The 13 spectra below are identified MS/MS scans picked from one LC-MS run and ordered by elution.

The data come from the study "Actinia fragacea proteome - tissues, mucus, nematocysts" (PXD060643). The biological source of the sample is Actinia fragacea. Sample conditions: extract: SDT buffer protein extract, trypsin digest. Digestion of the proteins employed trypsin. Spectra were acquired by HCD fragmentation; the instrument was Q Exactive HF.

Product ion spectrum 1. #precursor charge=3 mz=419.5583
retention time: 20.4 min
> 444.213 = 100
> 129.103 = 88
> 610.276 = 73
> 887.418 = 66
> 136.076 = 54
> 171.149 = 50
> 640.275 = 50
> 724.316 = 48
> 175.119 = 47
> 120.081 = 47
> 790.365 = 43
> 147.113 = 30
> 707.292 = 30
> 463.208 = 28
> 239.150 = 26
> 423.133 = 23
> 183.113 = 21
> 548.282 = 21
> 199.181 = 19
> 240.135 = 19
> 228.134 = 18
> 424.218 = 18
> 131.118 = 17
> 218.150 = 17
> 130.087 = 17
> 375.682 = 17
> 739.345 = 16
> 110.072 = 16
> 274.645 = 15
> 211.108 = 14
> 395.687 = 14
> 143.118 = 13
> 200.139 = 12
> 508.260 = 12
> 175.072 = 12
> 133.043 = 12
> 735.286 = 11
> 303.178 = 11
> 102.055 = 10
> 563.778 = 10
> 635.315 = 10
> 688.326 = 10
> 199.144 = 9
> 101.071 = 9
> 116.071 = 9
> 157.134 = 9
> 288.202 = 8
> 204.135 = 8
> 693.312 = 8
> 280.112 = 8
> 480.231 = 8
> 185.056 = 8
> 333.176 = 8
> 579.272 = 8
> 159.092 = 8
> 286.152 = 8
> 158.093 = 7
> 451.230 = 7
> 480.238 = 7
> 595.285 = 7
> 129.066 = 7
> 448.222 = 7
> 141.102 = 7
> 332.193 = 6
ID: LQKPPNC(cam)PFR (very high)
Share of listed intensity explained: 28%
Source protein: Uncharacterized protein LOC116308740 (LOC116308740, A0A6P8JFH8)
Observed mass: 1255.653 Da
Order not shown by the fragments: L1-Q2, C7-F9
Annotation: 101.071 imm. Q | 120.081 imm. F | 133.043 imm. C(cam) | 158.093 y(1)-NH3 | 175.119 y(1) | 395.687 y(6)^2 | 444.213 y(7)^2 | 508.260 y(8)^2 | 563.778 y(9)-NH3^2 | 579.272 y(4) | 693.312 y(5) | 790.365 y(6) | 887.418 y(7)

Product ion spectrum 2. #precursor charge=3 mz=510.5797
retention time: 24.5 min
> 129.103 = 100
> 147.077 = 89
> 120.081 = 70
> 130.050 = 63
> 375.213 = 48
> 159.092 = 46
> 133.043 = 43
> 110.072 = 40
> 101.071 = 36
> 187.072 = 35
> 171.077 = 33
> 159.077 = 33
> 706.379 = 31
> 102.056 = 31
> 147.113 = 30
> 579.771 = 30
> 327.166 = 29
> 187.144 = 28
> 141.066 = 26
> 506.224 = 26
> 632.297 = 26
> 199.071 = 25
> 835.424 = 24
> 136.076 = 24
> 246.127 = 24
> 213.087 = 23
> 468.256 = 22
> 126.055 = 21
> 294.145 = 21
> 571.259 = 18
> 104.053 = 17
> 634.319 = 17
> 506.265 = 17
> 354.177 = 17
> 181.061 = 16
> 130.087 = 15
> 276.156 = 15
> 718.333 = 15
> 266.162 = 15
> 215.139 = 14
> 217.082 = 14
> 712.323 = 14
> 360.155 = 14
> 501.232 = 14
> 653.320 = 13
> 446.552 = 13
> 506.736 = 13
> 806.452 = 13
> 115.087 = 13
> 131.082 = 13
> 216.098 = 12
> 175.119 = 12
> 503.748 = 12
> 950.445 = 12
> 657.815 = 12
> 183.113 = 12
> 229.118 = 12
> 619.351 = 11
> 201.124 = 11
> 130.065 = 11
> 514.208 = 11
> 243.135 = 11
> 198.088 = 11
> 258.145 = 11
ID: QSGVC(cam)LNHKPDFQ (very high)
Share of listed intensity explained: 37%
Source protein: Adenosine kinase (LOC116298541, A0A6P8IBL1)
Observed mass: 1528.717 Da
Order not shown by the fragments: Q1-S2, G3-V4, C5-H8, P10-D11
Annotation: 101.071 a(1) | 110.072 imm. H | 120.081 imm. F | 130.050 y(1)-NH3 | 133.043 imm. C(cam) | 147.077 y(1) | 198.088 b(2)-H2O | 199.071 b(2)-NH3 | 216.098 b(2) | 294.145 y(2) | 354.177 b(4)-H2O | 360.155 int PDF | 503.748 b(9)-H2O^2 | 506.224 y(4) | 514.208 b(5)-H2O | 571.259 y(9)-NH3^2 | 579.771 y(9)^2 | 634.319 y(5) | 657.815 y(11)^2

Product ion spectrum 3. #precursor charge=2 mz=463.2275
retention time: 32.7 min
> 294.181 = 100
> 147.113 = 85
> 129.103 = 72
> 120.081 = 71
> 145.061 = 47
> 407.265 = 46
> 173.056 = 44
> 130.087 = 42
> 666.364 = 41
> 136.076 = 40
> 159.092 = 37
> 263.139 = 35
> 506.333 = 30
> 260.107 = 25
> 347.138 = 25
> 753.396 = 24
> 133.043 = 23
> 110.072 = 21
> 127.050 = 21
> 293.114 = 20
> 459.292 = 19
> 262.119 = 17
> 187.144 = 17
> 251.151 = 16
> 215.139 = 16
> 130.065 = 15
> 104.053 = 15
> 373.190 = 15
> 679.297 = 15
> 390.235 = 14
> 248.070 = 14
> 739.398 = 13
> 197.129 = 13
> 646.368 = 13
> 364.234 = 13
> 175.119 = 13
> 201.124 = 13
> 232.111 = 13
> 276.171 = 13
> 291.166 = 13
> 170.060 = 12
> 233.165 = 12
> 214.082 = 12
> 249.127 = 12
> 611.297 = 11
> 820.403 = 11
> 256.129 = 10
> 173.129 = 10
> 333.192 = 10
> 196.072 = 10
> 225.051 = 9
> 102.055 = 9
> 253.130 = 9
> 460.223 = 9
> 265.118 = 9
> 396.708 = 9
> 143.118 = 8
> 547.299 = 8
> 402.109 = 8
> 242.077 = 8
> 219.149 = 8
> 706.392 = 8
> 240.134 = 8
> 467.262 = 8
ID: DGSC(cam)VIFK (very high)
Share of listed intensity explained: 57%
Observed mass: 924.440 Da
Order not shown by the fragments: D1-G2
Annotation: 120.081 imm. F | 129.103 y(1)-H2O | 130.087 y(1)-NH3 | 133.043 imm. C(cam) | 145.061 a(2) | 147.113 y(1) | 173.056 b(2) | 232.111 int C(cam)V-CO | 242.077 b(3)-H2O | 248.070 int SC(cam) | 260.107 int C(cam)V | 276.171 y(2)-H2O | 294.181 y(2) | 347.138 int SC(cam)V | 373.190 int C(cam)VI | 390.235 y(3)-NH3 | 396.708 y(7)-H2O^2 | 402.109 b(4)-H2O | 407.265 y(3) | 460.223 int SC(cam)VI | 506.333 y(4) | 666.364 y(5) | 753.396 y(6)

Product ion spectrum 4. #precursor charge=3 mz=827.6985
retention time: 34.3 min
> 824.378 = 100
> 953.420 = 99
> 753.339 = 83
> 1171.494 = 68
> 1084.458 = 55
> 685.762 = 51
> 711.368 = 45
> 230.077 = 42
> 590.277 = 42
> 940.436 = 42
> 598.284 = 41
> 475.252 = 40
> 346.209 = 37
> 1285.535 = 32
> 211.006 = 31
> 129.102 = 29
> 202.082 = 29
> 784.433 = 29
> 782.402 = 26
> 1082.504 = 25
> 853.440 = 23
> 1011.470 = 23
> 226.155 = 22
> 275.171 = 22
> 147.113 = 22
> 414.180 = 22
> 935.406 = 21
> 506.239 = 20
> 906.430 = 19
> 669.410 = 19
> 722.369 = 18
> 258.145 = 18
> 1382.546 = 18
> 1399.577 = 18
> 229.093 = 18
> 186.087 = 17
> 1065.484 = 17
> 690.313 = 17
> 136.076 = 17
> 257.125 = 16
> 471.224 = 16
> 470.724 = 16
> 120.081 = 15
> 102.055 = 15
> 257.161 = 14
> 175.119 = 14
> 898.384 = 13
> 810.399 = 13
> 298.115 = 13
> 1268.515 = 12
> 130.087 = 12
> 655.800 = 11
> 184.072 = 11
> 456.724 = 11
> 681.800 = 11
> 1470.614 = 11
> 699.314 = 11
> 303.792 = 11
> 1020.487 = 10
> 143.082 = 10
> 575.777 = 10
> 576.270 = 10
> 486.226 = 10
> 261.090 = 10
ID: NDPKNEEIAANNSMEAYDEAQK (very high)
Share of listed intensity explained: 77%
Source protein: 14-3-3-like protein (LOC116304787, A0A6P8IWK4)
Observed mass: 2480.074 Da
Order not shown by the fragments: N1-D2, P3-E7
Annotation: 102.055 imm. E | 129.102 y(1)-H2O | 130.087 y(1)-NH3 | 136.076 imm. Y | 143.082 int AA | 147.113 y(1) | 186.087 int AN | 202.082 a(2) | 226.155 int PK | 229.093 int NN | 230.077 b(2) | 257.125 int AAN | 257.161 y(2)-H2O | 258.145 y(2)-NH3 | 261.090 int ME | 275.171 y(2) | 346.209 y(3) | 414.180 b(7)^2 | 470.724 b(8)^2 | 471.224 b(8)^2 isotope | 475.252 y(4) | 506.239 b(9)^2 | 590.277 y(5) | 598.284 int PKNEE | 655.800 b(12)^2 | 690.313 b(13)-H2O^2 | 699.314 b(13)^2 | 711.368 int PKNEEI | 753.339 y(6) | 824.378 y(7) | 935.406 y(8)-H2O | 940.436 b(8) | 953.420 y(8) | 1011.470 b(9) | 1065.484 b(10)-NH3 | 1082.504 b(10) | 1084.458 y(9) | 1171.494 y(10) | 1268.515 y(11)-NH3 | 1285.535 y(11) | 1382.546 y(12)-NH3 | 1399.577 y(12) | 1470.614 y(13)

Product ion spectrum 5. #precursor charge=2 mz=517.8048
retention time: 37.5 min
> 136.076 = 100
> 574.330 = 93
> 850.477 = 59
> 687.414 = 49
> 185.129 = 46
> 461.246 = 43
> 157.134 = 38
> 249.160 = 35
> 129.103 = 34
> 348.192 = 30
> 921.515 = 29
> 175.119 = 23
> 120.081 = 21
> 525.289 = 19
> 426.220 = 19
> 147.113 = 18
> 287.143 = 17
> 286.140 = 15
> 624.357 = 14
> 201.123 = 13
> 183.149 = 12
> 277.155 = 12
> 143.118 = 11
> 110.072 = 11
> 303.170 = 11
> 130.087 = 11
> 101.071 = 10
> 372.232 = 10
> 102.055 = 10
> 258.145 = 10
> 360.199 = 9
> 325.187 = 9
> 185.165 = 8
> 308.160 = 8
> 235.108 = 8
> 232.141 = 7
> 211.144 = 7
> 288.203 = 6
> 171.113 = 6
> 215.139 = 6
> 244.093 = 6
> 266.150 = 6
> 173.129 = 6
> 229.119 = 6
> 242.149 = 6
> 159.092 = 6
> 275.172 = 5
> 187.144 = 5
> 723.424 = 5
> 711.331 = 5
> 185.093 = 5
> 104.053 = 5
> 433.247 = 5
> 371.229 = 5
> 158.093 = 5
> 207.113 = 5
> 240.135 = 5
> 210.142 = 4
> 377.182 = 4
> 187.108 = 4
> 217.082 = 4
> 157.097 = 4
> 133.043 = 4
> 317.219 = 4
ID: IAYILTQGR (very high)
Share of listed intensity explained: 60%
Source protein: Sushi, von Willebrand factor type A, EGF and pentraxin domain-containing protein 1-like (LOC116291852, A0A6P8HQJ9)
Observed mass: 1033.595 Da
Order not shown by the fragments: none
Annotation: 101.071 imm. Q | 136.076 imm. Y | 157.134 a(2) | 158.093 y(1)-NH3 | 175.119 y(1) | 185.129 b(2) | 187.144 int LT-CO | 207.113 int AY-CO | 215.139 int LT | 232.141 y(2) | 235.108 int AY | 249.160 int YI-CO | 277.155 int YI | 348.192 b(3) | 360.199 y(3) | 461.246 y(4) | 574.330 y(5) | 687.414 y(6) | 850.477 y(7) | 921.515 y(8)

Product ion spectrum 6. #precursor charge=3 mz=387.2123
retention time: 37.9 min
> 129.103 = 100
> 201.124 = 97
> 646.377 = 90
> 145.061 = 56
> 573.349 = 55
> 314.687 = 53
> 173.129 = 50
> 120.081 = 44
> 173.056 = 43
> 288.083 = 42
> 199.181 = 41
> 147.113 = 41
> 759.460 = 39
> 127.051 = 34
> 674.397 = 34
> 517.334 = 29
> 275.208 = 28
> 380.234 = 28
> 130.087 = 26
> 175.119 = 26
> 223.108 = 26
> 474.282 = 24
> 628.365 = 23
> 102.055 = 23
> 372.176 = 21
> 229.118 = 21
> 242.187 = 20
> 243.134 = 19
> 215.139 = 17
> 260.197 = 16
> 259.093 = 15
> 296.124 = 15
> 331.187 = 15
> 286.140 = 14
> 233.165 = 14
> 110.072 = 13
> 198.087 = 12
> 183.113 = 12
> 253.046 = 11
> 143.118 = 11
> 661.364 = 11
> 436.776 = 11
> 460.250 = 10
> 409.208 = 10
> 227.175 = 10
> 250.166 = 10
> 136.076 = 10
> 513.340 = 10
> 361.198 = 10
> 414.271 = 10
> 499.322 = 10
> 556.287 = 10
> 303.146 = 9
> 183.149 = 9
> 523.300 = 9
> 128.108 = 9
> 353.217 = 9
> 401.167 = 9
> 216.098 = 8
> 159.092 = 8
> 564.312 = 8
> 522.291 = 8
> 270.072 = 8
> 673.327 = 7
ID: DGDLIEELKK (very high)
Share of listed intensity explained: 46%
Source protein: Glutaredoxin-related protein 5, mitochondrial (LOC116300867, A0A6P8IG27)
Observed mass: 1158.615 Da
Order not shown by the fragments: D1-G2, E7-L8
Annotation: 102.055 imm. E | 129.103 y(1)-H2O | 130.087 y(1)-NH3 | 145.061 a(2) | 147.113 y(1) | 173.056 b(2) | 250.166 y(4)-H2O^2 | 270.072 b(3)-H2O | 275.208 y(2) | 286.140 int GDL | 288.083 b(3) | 314.687 y(5)-H2O^2 | 372.176 int IEE | 380.234 y(6)^2 | 401.167 b(4) | 436.776 y(7)^2 | 499.322 y(4)-H2O | 517.334 y(4) | 628.365 y(5)-H2O | 646.377 y(5) | 759.460 y(6)

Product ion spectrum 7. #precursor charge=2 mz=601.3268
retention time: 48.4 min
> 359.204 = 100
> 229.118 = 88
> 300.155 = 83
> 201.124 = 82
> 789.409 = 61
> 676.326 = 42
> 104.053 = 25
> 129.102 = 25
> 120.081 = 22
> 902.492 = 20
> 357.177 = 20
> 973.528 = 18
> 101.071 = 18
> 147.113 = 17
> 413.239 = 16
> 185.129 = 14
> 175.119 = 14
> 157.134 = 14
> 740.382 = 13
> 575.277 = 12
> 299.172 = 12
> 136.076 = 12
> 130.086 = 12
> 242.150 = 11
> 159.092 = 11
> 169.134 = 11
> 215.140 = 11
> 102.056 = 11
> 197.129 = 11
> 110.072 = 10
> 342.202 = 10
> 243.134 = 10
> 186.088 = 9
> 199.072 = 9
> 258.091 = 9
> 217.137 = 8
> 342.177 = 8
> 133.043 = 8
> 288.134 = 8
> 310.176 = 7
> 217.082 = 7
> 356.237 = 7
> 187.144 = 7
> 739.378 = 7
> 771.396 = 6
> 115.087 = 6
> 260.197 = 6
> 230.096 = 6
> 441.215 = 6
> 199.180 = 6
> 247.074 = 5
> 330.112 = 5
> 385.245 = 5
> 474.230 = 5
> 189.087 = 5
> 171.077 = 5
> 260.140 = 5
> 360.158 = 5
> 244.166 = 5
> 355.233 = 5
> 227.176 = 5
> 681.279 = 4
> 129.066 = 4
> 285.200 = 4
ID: DIAILTTDPSR (very high)
Share of listed intensity explained: 63%
Source protein: Protein DD3-3-like (LOC116291290, A0A6P8HH88)
Observed mass: 1200.639 Da
Order not shown by the fragments: D1-I2, P9-S10
Annotation: 157.134 int IA-CO | 175.119 y(1) | 185.129 int IA | 187.144 int LT-CO | 189.087 int TD-CO | 197.129 int LT-H2O | 199.072 int TD-H2O | 199.180 int IL-CO | 201.124 a(2) | 215.140 int LT | 217.082 int TD | 227.176 int IL | 229.118 b(2) | 300.155 b(3) | 342.177 y(3)-NH3 | 359.204 y(3) | 385.245 a(4) | 413.239 b(4) | 474.230 y(4) | 575.277 y(5) | 676.326 y(6) | 771.396 y(7)-H2O | 789.409 y(7) | 902.492 y(8) | 973.528 y(9)

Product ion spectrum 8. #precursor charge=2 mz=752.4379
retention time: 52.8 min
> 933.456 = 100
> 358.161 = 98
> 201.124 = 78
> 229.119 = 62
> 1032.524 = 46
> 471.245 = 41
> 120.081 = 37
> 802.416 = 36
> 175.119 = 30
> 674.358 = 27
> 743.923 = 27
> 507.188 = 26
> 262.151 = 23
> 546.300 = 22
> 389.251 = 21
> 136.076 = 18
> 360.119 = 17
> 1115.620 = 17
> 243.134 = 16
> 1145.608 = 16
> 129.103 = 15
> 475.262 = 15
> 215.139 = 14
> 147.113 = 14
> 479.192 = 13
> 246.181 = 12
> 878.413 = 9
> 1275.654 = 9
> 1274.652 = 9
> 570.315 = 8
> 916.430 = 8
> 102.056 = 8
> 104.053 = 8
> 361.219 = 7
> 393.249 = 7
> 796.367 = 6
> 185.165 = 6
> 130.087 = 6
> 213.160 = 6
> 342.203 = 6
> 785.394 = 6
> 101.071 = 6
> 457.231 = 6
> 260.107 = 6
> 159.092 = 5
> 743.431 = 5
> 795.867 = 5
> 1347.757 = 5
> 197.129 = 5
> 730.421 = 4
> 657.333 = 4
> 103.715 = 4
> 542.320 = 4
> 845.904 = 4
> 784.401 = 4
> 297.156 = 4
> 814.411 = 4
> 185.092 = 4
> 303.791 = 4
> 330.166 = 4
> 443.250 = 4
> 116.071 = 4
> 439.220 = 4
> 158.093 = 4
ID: RAIFIQSAIDTLR (high)
Share of listed intensity explained: 15%
Source protein: Acidic mammalian chitinase-like (LOC116305530, A0A6P8IZG9)
Observed mass: 1502.861 Da
Order not shown by the fragments: A2-D10, T11-L12
Annotation: 101.071 imm. Q | 120.081 imm. F | 158.093 y(1)-NH3 | 175.119 y(1) | 389.251 y(3) | 443.250 y(8)-H2O^2 | 743.431 parent-H2O^2 | 743.923 parent-NH3^2 | 1115.620 b(10) | 1347.757 y(12)
Probable second peptide in the scan: DIELVMQQANVSR [z=2] - 229.119 b(2) | 262.151 y(2) | 358.161 b(3) | 361.219 y(3) | 471.245 b(4) | 475.262 y(4) | 546.300 y(5) | 570.315 b(5) | 674.358 y(6) | 802.416 y(7) | 933.456 y(8) | 1032.524 y(9) | 1145.608 y(10) | 1274.652 y(11)

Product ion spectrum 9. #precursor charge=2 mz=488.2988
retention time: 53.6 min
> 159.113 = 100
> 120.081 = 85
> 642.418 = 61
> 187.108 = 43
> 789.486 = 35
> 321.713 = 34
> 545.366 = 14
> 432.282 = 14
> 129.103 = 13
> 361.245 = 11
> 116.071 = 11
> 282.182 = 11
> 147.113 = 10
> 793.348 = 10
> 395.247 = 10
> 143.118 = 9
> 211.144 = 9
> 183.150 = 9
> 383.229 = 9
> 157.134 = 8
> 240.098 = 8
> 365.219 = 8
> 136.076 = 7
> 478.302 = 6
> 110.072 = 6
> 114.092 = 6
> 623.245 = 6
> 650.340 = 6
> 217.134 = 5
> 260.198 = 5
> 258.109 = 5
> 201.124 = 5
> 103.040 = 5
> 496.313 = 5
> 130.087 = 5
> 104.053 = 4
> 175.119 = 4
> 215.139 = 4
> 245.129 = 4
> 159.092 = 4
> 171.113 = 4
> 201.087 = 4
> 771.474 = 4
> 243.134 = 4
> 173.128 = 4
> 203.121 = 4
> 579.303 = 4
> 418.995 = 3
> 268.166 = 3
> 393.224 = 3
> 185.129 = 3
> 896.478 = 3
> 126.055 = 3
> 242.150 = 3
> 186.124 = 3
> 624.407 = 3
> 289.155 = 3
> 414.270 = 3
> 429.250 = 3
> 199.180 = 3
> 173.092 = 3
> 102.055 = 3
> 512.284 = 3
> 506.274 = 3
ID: SVFPLATLK (very high)
Share of listed intensity explained: 76%
Source protein: N-acetylneuraminate lyase (LOC116307528, A0A6P8J284)
Observed mass: 974.583 Da
Order not shown by the fragments: S1-V2
Annotation: 120.081 imm. F | 129.103 y(1)-H2O | 130.087 y(1)-NH3 | 147.113 y(1) | 157.134 int LA-CO | 159.113 a(2) | 173.092 int AT | 183.150 int PL-CO | 185.129 int LA | 187.108 b(2) | 211.144 int PL | 215.139 int TL | 217.134 int FP-CO | 245.129 int FP | 260.198 y(2) | 282.182 int PLA | 321.713 y(6)^2 | 361.245 y(3) | 383.229 int PLAT | 395.247 y(7)^2 | 414.270 y(4)-H2O | 429.250 int FPLA | 432.282 y(4) | 496.313 int PLATL | 545.366 y(5) | 624.407 y(6)-H2O | 642.418 y(6) | 771.474 y(7)-H2O | 789.486 y(7)

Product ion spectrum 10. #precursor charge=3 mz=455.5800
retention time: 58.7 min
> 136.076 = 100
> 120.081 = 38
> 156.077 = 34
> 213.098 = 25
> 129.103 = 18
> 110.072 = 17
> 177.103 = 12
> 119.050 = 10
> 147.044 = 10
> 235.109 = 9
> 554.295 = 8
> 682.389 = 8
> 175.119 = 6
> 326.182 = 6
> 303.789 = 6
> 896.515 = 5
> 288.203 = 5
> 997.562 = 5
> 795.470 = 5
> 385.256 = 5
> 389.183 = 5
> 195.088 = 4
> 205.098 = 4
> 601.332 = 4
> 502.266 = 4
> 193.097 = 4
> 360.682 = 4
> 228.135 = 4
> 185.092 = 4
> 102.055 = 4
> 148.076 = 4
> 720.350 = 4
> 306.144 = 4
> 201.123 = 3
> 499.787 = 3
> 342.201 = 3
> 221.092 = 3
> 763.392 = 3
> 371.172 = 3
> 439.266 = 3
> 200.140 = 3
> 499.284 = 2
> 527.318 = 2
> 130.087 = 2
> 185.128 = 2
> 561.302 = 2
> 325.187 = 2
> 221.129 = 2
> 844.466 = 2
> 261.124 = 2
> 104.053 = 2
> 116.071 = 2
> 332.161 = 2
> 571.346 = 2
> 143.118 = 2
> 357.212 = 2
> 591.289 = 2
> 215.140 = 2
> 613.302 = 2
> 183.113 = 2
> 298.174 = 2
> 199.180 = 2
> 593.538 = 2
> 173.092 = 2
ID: YGFTTLKDIIGH (very high)
Share of listed intensity explained: 66%
Observed mass: 1363.718 Da
Order not shown by the fragments: none
Annotation: 110.072 imm. H | 120.081 imm. F | 136.076 imm. Y | 156.077 y(1) | 177.103 int GF-CO | 193.097 a(2) | 195.088 y(2)-H2O | 205.098 int GF | 213.098 y(2) | 215.140 int TL | 221.092 b(2) | 306.144 int GFT | 326.182 y(3) | 342.201 int DII | 357.212 int LKD | 439.266 y(4) | 499.284 y(9)^2 | 554.295 y(5) | 601.332 y(11)^2 | 682.389 y(6) | 795.470 y(7) | 896.515 y(8) | 997.562 y(9)

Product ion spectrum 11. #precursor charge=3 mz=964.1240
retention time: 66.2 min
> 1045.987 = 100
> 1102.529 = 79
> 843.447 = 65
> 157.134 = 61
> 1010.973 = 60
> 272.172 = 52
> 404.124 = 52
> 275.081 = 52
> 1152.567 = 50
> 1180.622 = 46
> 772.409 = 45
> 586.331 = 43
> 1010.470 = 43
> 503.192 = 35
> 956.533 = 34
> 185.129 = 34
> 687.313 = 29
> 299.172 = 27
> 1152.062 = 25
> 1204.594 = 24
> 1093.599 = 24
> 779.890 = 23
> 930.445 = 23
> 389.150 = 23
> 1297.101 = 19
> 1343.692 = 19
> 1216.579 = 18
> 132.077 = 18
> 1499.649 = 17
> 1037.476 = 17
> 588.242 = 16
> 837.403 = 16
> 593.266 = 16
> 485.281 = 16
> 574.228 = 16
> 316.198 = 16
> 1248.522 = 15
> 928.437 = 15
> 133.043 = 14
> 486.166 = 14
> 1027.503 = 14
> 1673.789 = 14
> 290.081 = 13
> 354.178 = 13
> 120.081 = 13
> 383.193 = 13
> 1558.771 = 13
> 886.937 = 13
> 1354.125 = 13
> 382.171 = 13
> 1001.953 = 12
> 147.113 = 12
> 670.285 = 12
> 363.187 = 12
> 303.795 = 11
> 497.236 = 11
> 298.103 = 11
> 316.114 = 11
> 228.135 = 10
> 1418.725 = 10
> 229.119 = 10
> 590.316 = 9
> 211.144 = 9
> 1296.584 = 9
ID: AINC(cam)EVIAC(cam)SVDSQYSHLAWTNVPR (very high)
Share of listed intensity explained: 78%
Source protein: thioredoxin-dependent peroxiredoxin (LOC116290923, A0A6P8HMN3)
Observed mass: 2889.350 Da
Order not shown by the fragments: A1-I2, S13-Q14, N22-V23, P24-R25
Annotation: 133.043 imm. C(cam) | 157.134 a(2) | 185.129 b(2) | 228.135 int IN | 229.119 int EV | 272.172 y(2) | 275.081 int NC(cam) | 290.081 int C(cam)E | 299.172 b(3) | 389.150 int C(cam)EV | 404.124 int NC(cam)E | 485.281 y(4) | 503.192 int NC(cam)EV | 586.331 y(5) | 588.242 b(5) | 670.285 b(6)-NH3 | 687.313 b(6) | 772.409 y(6) | 779.890 y(13)^2 | 837.403 y(14)^2 | 843.447 y(7) | 886.937 y(15)^2 | 930.445 y(16)^2 | 956.533 y(8) | 1001.953 y(17)-NH3^2 | 1010.470 y(17)^2 | 1010.973 y(17)^2 isotope | 1037.476 y(18)-NH3^2 | 1045.987 y(18)^2 | 1093.599 y(9) | 1102.529 y(19)^2 | 1152.062 y(20)^2 | 1152.567 y(20)^2 isotope | 1180.622 y(10) | 1216.579 y(21)^2 | 1296.584 y(22)^2 | 1343.692 y(11) | 1558.771 y(13) | 1673.789 y(14)

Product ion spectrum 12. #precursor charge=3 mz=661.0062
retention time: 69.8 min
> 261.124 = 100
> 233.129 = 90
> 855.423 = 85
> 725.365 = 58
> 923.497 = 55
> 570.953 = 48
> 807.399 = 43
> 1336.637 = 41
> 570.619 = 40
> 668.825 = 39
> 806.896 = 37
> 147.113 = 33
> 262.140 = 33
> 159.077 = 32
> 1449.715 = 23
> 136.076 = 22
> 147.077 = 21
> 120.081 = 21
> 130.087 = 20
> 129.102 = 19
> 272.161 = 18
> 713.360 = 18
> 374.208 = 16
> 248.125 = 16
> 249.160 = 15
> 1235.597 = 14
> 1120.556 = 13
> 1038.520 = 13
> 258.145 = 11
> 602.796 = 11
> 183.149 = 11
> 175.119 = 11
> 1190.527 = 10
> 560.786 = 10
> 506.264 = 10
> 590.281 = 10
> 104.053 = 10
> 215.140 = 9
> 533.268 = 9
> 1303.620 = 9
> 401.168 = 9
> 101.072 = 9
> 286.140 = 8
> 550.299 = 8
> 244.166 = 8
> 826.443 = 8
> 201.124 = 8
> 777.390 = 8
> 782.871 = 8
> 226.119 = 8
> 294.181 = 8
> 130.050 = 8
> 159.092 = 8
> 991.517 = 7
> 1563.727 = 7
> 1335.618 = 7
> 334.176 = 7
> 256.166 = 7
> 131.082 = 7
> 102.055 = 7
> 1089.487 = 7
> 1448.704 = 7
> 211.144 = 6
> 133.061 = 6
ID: TGIPYITDETIRDMIDK (very high)
Share of listed intensity explained: 72%
Source protein: Uncharacterized protein LOC116307658 (LOC116307658, A0A6P8J2H8)
Observed mass: 1979.997 Da
Order not shown by the fragments: T1-G2, T10-I11, R12-D13, M14-I15
Annotation: 102.055 imm. E | 104.053 imm. M | 129.102 y(1)-H2O | 130.087 y(1)-NH3 | 131.082 a(2) | 136.076 imm. Y | 147.113 y(1) | 159.077 b(2) | 183.149 int IP-CO | 211.144 int IP | 215.140 int IT | 233.129 int PY-CO | 244.166 a(3) | 261.124 int PY | 262.140 y(2) | 272.161 b(3) | 374.208 int IPY | 506.264 y(4) | 560.786 y(9)^2 | 570.619 y(14)^3 | 570.953 y(14)^3 isotope | 590.281 int PYITD | 668.825 y(11)^2 | 725.365 y(12)^2 | 777.390 y(6) | 806.896 y(13)^2 | 807.399 y(13)^2 isotope | 855.423 y(14)^2 | 991.517 y(8) | 1120.556 y(9) | 1235.597 y(10) | 1336.637 y(11) | 1449.715 y(12)

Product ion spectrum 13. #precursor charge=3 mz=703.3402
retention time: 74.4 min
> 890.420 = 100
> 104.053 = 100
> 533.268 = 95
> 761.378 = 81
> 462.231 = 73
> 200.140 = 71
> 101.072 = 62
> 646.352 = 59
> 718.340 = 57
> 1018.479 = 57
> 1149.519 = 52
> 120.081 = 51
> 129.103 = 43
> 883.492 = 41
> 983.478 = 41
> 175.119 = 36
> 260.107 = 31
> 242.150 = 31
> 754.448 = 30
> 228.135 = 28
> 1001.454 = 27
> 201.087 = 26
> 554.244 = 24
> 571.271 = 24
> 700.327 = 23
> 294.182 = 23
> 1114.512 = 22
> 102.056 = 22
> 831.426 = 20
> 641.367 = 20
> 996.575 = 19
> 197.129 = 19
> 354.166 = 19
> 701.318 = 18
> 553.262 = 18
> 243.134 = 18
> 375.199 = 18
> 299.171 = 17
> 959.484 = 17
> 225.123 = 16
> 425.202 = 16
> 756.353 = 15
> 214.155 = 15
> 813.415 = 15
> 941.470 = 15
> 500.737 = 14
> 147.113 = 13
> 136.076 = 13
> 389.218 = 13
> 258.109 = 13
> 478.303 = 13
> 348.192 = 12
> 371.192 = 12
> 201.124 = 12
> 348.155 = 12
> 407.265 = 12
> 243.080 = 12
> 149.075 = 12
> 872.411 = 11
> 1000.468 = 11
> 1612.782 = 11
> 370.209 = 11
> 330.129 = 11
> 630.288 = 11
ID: QLEAEFLQMQEDLASAER (very high)
Share of listed intensity explained: 72%
Source protein: Myosin-10-like (LOC116307794, A0A6P8J216)
Observed mass: 2106.999 Da
Order not shown by the fragments: Q1-L2, A4-E5, A16-E17
Annotation: 101.072 a(1) | 102.056 imm. E | 104.053 imm. M | 120.081 imm. F | 175.119 y(1) | 201.087 int EA | 214.155 a(2) | 225.123 b(2)-NH3 | 242.150 b(2) | 243.134 int LE | 258.109 int QE | 260.107 int QM | 330.129 int EAE | 348.155 int AEF | 354.166 b(3)-NH3 | 371.192 b(3) | 375.199 y(3) | 389.218 int FLQ | 425.202 b(4)-NH3 | 462.231 y(4) | 500.737 y(9)-H2O^2 | 533.268 y(5) | 553.262 b(5)-H2O | 554.244 b(5)-NH3 | 571.271 b(5) | 630.288 y(11)-H2O^2 | 646.352 y(6) | 700.327 b(6)-H2O | 701.318 b(6)-NH3 | 718.340 b(6) | 761.378 y(7) | 813.415 b(7)-H2O | 831.426 b(7) | 872.411 y(8)-H2O | 890.420 y(8) | 941.470 b(8)-H2O | 959.484 b(8) | 1000.468 y(9)-H2O | 1001.454 y(9)-NH3 | 1018.479 y(9) | 1149.519 y(10)